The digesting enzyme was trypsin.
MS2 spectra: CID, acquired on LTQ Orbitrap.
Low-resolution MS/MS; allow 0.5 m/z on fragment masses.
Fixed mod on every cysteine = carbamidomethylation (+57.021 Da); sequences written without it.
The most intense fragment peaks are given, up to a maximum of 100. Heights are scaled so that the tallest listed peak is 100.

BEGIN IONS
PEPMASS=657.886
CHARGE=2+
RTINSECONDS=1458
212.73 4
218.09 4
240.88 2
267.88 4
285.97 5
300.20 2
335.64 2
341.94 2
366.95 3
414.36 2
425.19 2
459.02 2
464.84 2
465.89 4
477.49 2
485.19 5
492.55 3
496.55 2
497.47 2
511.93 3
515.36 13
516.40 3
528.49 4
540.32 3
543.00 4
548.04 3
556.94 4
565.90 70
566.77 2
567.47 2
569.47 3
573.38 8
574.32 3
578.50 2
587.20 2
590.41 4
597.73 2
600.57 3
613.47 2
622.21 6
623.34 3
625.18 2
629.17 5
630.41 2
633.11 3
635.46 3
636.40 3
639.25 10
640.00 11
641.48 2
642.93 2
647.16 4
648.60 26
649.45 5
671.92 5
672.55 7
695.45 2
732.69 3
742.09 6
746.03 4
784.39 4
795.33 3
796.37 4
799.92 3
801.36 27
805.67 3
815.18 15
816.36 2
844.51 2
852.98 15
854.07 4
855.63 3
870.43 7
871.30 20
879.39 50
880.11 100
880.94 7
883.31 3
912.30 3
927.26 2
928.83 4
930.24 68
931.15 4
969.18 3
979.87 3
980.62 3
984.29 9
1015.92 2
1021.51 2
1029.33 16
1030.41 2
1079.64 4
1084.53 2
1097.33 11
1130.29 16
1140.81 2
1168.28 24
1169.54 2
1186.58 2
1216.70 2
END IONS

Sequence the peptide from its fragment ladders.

With a charge of 2+, the precursor at m/z 657.886 amounts to 1313.757 Da as a neutral molecule.

Beginning at water plus a proton (19.018), read the y ions from the C-terminus:
y? 459.02: +440.00 = a gap of unknown composition
y? 573.38: +114.36 = N
y? 801.36: +227.98 = maybe D + L/I, or E + V, or M + P, or N + N; order not shown
y? 930.24: +128.88 = E
y? 1029.33: +99.09 = V
y? 1130.29: +100.96 = T
Between the last y ion and the whole peptide (MH+): 184.47 = maybe A + L/I, or P + S; order not shown

With a proton (1.007) as the starting point, the b ladder from the N-terminus reads:
b? 285.97: +284.96 = maybe E + R, or V + W; order not shown
b? 742.09: +456.12 = a gap of unknown composition
b? 984.29: +242.20 = maybe E + L/I, or K/Q + N; order not shown
b? 1097.33: +113.04 = L/I
b? 1168.28: +70.95 = A
How far from the last b ion to MH+ minus water? 128.47 = K/Q

Given the precursor mass, the b ion at 984.29 and the y ion at 459.02 break bonds that are 127.54 apart: K/Q

Combined: (184.47 Da)TVE(227.98 Da)N(K/Q)LA(K/Q). These steps give only the mass of each gap. Any L could be I.

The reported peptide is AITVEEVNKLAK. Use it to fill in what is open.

AI accounts for the 184.47 gap (calc. 184.121).
EV accounts for the 227.98 gap (calc. 228.111).
Its calculated mass is 1313.755 Da, and the precursor gives 1313.757.

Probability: 0.99
Fragment assignments: 267.88 [b3-H2O]; 285.97 [b3]; 366.95 [b4-H2O]; 459.02 [y4]; 515.36 [y9²⁺]; 565.90 [y10²⁺]; 573.38 [y5]; 574.32 [y5 13C]; 648.60 [precursor-H2O²⁺]; 742.09 [b7]; 801.36 [y7]; 912.30 [y8-H2O]; 930.24 [y8]; 931.15 [y8 13C]; 984.29 [b9]; 1029.33 [y9]; 1030.41 [y9 13C]; 1097.33 [b10]; 1130.29 [y10]; 1168.28 [b11]